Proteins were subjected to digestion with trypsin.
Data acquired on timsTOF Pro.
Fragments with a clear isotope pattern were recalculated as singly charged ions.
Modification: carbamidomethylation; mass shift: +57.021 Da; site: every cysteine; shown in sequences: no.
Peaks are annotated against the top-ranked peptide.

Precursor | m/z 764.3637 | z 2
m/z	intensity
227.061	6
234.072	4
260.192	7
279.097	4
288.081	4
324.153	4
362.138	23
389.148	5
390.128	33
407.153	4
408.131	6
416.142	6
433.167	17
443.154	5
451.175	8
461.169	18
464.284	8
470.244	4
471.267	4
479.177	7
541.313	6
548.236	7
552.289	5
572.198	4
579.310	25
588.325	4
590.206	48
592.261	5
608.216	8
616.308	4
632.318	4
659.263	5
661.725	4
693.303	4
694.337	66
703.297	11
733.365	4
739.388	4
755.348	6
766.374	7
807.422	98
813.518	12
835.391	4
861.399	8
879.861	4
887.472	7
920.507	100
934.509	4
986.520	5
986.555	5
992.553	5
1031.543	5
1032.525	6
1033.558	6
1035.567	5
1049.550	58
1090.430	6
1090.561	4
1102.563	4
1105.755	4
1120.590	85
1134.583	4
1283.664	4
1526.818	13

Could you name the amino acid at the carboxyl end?
Lysine, K.

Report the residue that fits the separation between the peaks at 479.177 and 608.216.
The match is glutamate (E): gap 129.039, residue mass 129.043.

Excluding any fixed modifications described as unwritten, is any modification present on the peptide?
Yes, the following: deamidation on N2.

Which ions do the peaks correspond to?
{"y2 +LK": 260.19, "y4 +GF": 464.28, "y5 +D": 579.31, "y6 +D": 694.34, "y7 +L": 807.42, "y8 +L": 920.51, "y9 +E": 1049.55, "y10 +A": 1120.59, "y11 +Y": 1283.66, "b4": 479.18, "b5 +E": 608.22, "y9-H2O": 1031.54, "y9-NH3": 1032.53, "y10-H2O": 1102.56, "y10-NH3(2+)": 552.29, "b3-H2O": 390.13, "b4-H2O": 461.17, "b5-H2O": 590.21, "b6-H2O": 703.30, "precursor-H2O(2+)": 755.35, "int N[+0.9840]Y": 279.10, "int DDG": 288.08}

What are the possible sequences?
EN[+0.9840]YAELLDDGFLK, probability 0.95

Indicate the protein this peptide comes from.
Collagen alpha-1(VI) chain (Col6a1, Q04857), residues 788 to 800.

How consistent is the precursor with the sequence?
The m/z calculates to 764.3643, so the error is -0.8 ppm.

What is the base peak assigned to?
For m/z 920.507, the assignment is y8: the last 8 residues (LLDDGFLK), charge 1+.

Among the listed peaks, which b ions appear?
b4 and b5.